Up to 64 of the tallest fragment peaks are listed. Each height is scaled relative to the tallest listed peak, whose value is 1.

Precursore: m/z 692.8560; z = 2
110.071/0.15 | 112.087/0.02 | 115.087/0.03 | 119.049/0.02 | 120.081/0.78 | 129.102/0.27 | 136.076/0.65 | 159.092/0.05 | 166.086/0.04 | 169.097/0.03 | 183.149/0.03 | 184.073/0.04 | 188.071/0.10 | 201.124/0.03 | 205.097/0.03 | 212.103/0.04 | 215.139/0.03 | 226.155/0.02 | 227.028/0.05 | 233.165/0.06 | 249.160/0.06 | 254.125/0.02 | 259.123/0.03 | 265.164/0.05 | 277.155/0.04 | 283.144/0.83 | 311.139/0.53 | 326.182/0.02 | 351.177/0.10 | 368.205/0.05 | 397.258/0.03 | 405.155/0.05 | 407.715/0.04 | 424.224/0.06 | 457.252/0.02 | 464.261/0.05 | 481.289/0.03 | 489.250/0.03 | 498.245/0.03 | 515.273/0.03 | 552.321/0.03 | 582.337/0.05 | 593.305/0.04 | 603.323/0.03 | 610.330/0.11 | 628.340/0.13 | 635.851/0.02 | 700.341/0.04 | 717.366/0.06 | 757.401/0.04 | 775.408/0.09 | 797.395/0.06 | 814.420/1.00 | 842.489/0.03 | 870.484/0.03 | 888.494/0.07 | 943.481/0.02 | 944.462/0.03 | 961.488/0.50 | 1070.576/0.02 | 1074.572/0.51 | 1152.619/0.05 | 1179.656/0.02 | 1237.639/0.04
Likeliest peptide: FYLFPNRLEW, 98%
Matched intensity: 74%
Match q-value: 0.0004
Residues the ladder does not order: R7-E9
Peaks accounted for:
112.09	Imm-R-17
120.08	Imm-F
136.08	Imm-Y
159.09	Imm-W
205.10	y1
212.10	PN internal
249.16	YL-28 internal
277.16	YL internal
283.14	a2
311.14	b2
368.21	PNR internal
407.72	y6(2+)
424.22	b3
481.29	PNRL internal
515.27	FPNR internal
603.32	y4
610.33	PNRLE internal
700.34	y5-17
717.37	y5
797.40	y6-17
814.42	y6
943.48	y7-18
944.46	y7-17
961.49	y7
1074.57	y8
1237.64	y9

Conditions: This sample is of Homo sapiens origin. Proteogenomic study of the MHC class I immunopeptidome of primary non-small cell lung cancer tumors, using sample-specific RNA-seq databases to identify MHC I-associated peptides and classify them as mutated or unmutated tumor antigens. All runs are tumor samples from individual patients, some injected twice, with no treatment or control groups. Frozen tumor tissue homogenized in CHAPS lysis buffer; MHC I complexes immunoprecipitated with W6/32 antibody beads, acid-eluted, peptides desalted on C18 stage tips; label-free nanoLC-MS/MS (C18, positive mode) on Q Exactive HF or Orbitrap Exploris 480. Experimental condition: material: lung tumor tissue; clinical group: non-small cell lung carcinoma; extract: MHC class I immunoprecipitation (W6/32), eluted peptides. Proteolytic digestion was not part of the sample preparation.